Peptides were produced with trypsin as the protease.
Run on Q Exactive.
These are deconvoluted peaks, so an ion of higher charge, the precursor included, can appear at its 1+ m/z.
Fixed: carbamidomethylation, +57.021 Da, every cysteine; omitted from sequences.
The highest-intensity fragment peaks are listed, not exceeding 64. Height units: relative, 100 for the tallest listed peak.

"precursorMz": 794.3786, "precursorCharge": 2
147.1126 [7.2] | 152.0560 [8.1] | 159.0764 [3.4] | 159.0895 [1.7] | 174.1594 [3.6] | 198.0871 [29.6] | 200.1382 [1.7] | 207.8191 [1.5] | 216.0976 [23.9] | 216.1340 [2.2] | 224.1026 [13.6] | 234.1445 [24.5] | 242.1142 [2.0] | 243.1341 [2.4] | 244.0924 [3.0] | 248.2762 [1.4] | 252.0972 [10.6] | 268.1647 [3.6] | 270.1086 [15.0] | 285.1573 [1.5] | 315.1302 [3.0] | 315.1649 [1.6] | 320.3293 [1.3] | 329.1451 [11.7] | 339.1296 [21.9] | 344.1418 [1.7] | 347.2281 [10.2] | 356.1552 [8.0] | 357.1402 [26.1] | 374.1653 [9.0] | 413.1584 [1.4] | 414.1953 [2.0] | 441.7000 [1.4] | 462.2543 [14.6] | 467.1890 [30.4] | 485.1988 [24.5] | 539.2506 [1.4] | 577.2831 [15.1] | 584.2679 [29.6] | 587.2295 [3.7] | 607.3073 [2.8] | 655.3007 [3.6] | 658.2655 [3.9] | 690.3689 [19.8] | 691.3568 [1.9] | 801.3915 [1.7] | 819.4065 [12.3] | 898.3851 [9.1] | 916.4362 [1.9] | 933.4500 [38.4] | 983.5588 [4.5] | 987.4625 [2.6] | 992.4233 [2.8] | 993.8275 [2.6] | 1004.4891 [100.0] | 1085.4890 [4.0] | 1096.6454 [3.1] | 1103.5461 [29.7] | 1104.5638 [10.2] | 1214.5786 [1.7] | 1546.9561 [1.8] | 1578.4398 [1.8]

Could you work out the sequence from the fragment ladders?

Precursor m/z 794.3786, charge 2+, neutral mass 1586.743 Da.

The y ladder begins at 19.018 (water plus a proton) and is read from the C-terminus:
y1 147.1126: +128.0948 = K
y2 234.1445: +87.0319 = S
y3 347.2281: +113.0836 = L/I
y4 462.2543: +115.0262 = D
y5 577.2831: +115.0288 = D
y6 690.3689: +113.0858 = L/I
y7 819.4065: +129.0376 = E
y8 933.4500: +114.0435 = N
y9 1004.4891: +71.0391 = A
y10 1103.5461: +99.0570 = V
Step from the final y ion to the whole peptide (MH+): 484.20 = a gap, not read here

b series read N-terminus first; origin at a proton (1.007):
b(n) 270.1086: +269.1013 = a gap, not read here
b(n) 357.1402: +87.0316 = S
b(n) 485.1988: +128.0586 = Q
b(n) 584.2679: +99.0691 = V
b(n) 655.3007: +71.0328 = A
b(n) 898.3851: +243.0844 = a gap (could be D + Q, or E + N, or G + W, in either order)

Result: <269.1013>SQVANELDDLSK, incomplete where a mass is shown. Leu and Ile weigh the same, so both are written L.

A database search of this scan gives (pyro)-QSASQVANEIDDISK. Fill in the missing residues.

Gap 269.1013 -> (pyro)-QSA (269.101)
Peptide mass: 1586.742 Da (calculated).

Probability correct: 0.99
Peak annotations: 147.1126 is y1, 159.0764 is int(SA), 198.0871 is int(SQ-H2O), 216.0976 is int(SQ), 216.1340 is y2-H2O, 234.1445 is y2, 242.1142 is a3, 243.1341 is int(EI), 244.0924 is int(NE), 252.0972 is b3-H2O, 270.1086 is b3, 285.1573 is int(VAN), 315.1302 is int(ANE), 315.1649 is int(SQV), 329.1451 is a4, 339.1296 is b4-H2O, 344.1418 is int(IDD), 347.2281 is y3, 357.1402 is b4, 374.1653 is int(SASQ), 414.1953 is int(VANE), 462.2543 is y4, 467.1890 is b5-H2O, 485.1988 is b5, 577.2831 is y5, 584.2679 is b6, 607.3073 is y11-H2O²⁺, 655.3007 is b7, 690.3689 is y6, 801.3915 is y7-H2O, 819.4065 is y7, 898.3851 is b9, 916.4362 is y8-NH3, 933.4500 is y8, 987.4625 is y9-NH3, 1004.4891 is y9, 1103.5461 is y10, 1214.5786 is y11-NH3